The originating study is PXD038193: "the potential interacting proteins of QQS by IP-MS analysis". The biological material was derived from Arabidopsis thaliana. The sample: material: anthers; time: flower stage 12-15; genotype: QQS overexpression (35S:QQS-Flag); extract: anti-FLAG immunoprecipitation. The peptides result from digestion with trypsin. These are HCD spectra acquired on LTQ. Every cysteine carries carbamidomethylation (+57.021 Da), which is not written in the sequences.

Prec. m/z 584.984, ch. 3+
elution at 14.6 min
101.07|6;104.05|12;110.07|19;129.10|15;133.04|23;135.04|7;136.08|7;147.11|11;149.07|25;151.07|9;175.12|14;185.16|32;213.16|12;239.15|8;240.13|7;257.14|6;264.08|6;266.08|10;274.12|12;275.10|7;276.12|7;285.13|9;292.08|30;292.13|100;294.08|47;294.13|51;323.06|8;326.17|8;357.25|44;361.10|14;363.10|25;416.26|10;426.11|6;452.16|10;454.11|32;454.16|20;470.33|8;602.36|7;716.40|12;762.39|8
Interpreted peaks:
Q immonium: 101.07
y1: 175.12
a2: 185.16
b2: 213.16
y3: 416.26
y5: 602.36
y6: 716.40
y13-NH3 2+: 762.39
Putative peptide: VLQKPNNNENSVLQR (probable)
Modified residues: none
Elemental formula: C73H125N25O25
Theoretical neutral mass: 1751.9278 Da
Matched intensity: 14%